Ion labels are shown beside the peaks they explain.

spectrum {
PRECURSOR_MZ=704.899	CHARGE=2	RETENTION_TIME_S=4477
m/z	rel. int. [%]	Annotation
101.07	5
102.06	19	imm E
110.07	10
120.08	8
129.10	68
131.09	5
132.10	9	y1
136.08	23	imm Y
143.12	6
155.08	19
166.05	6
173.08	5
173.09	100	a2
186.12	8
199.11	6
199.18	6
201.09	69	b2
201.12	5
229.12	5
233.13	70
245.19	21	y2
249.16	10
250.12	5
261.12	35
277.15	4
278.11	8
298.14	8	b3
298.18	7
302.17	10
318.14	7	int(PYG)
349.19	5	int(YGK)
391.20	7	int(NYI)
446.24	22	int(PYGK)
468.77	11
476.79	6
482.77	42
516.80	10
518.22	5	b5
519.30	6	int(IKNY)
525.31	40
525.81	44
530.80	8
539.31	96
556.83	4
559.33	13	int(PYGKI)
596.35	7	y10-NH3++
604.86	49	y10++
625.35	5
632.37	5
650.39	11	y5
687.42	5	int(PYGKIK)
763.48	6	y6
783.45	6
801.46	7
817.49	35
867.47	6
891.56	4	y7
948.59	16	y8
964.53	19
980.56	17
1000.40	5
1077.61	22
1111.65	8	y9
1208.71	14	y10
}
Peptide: AEPYGKIKNYIL (high)
Modified residues: none | Elemental formula: C67H105N15O18 | Explained intensity: 38% | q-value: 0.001 | Organism: Homo sapiens | Neutral mass: 1407.783 Da | Order not shown by the fragments: A1-E2, K8-Y10

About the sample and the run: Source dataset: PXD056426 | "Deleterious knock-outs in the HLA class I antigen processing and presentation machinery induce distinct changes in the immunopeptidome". This sample is of Homo sapiens origin. Sample details: strain: HAP1; material: cultured cells; extract: HLA class I immunopeptides (W6/32 immunoprecipitation). Peptides analyzed as is, no protease digest. Fragmentation by HCD; spectra measured on Q Exactive HF.